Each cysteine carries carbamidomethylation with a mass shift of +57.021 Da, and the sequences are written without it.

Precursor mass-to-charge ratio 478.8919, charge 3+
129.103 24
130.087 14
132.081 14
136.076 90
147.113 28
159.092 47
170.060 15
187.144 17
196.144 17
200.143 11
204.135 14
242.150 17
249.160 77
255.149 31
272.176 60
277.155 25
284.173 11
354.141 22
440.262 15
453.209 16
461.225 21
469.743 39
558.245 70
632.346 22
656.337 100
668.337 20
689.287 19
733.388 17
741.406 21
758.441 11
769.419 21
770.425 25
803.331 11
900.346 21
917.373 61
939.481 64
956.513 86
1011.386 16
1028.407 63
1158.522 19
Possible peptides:
  YIIQNNMGGCHK | high
Modifications: only the fixed ones | Calculated mass: 1433.6544 Da | Precursor mass error: -0.4 ppm | Backbone bonds with an ion: 7 of 11 | Order taken from the database: Y1-I2, I3-Q4, G8-C10
Assignments:
* 129.103 = y1-H2O+
* 130.087 = y1-NH3+
* 136.076 = immonium Y
* 147.113 = y1+
* 242.150 = int. IQ
* 249.160 = a2+
* 277.155 = b2+
* 284.173 = y2+
* 558.245 = y5+
* 632.346 = b5+
* 689.287 = y6+
* 803.331 = y7+
* 900.346 = y8-NH3+
* 917.373 = y8+
* 1028.407 = y9-NH3+
* 1158.522 = y10+

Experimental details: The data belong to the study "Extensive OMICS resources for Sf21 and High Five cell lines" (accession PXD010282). Species listed for the study: Spodoptera frugiperda and Trichoplusia ni. Proteins were cut into peptides with trypsin. Charge deconvolution was applied to those fragments whose charge was readable.